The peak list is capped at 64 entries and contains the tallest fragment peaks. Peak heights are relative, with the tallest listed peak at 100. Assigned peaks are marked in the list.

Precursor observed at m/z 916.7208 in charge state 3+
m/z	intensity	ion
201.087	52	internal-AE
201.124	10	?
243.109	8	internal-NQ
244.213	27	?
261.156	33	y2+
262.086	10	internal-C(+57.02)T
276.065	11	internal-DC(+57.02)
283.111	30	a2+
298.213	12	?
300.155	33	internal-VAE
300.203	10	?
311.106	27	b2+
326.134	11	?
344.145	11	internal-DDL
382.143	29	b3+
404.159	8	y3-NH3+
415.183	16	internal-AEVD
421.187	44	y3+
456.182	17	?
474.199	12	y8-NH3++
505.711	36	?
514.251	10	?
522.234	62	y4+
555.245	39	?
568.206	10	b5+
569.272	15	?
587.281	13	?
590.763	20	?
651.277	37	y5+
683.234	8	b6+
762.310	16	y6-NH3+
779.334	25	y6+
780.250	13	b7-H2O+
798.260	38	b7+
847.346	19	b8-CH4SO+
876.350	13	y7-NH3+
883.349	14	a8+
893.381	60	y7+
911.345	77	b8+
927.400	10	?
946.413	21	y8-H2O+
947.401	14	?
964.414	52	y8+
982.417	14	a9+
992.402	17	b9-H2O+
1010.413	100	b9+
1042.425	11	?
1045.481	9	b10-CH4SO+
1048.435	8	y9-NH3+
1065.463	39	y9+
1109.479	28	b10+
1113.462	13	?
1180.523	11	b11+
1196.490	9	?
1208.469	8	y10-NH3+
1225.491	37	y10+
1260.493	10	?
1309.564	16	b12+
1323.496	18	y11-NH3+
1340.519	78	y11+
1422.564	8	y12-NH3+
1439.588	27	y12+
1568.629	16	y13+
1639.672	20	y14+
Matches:
  M(+15.99)YAGEDDLVVAEVDC(+57.02)TANQETC(+57.02)NK (prob. 0.99)
PTMs: oxidation on M1, carbamidomethylation on C15 and carbamidomethylation on C22 | Mass error: +1.6 ppm | Intensity explained: 81% | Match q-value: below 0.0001 | From protein: protein disulfide-isomerase (EHI_071590, C4MB38) | Organism: Entamoeba histolytica | Neutral mass: 2747.141 Da

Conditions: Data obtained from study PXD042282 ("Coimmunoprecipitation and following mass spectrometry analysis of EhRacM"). Species sampled: Entamoeba histolytica HM-1:IMSS. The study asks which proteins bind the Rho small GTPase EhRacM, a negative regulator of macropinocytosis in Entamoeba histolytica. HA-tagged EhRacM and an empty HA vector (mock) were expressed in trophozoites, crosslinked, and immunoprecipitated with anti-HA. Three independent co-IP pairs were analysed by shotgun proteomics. Protein cleavage by trypsin. These spectra were measured on Orbitrap Fusion Lumos.